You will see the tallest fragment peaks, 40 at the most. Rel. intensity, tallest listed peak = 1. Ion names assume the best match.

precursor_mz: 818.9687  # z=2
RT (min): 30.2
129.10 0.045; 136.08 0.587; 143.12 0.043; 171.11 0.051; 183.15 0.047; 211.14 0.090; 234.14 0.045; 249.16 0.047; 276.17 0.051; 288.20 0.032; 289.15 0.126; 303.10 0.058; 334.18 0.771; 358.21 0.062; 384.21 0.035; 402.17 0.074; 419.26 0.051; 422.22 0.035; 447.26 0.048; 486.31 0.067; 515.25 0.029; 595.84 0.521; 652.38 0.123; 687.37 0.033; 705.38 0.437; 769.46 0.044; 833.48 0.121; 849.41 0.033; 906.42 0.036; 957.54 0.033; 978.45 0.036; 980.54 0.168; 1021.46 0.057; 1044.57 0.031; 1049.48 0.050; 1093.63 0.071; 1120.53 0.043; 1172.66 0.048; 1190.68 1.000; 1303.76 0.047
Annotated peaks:
234.14 → y2 +SK
422.22 → y4 +ST
705.38 → y7 +PSV
833.48 → y8 +K
980.54 → y9 +F
1093.63 → y10 +L
1190.68 → y11 +P
595.84 → y11++
1303.76 → y12 +L
652.38 → y12++
171.11 → b2 +GL
334.18 → b3 +Y
447.26 → b4 +L
129.10 → y1-H2O
687.37 → y7-H2O
1172.66 → y11-H2O
143.12 → a2
419.26 → a4
183.15 → int(LP-CO)
211.14 → int(LP)
276.17 → int(FK)
358.21 → int(PLF)
486.31 → int(PLFK)
136.08 → imm. Y
ID: GLYLPLFKPSVSTSK
Estimated confidence: high, 99%
Other possibilities: none
PTMs: none | Formula: C78H125N17O21 | Calculated mass: 1635.9236 Da | Mass error: -0.5 ppm | Backbone bonds with an ion: 9 of 14 | Protein: Electrogenic aspartate/glutamate antiporter SLC25A13, mitochondrial (SLC25A13, Q9UJS0) | Location: 655-669 | Taxon: Homo sapiens | Measured neutral mass: 1635.923 Da | Residues the ladder does not order: G1-L2, P9-V11, S12-T13, S14-K15

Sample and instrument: Origin (species): Homo sapiens. Recorded for this sample: run type: fraction series; strain: Hep3B; material: cells; health: hepatocellular carcinoma; method: Q Exactive, data-dependent LC-MS/MS; fraction: fraction 22. Fragmentation was carried out by HCD.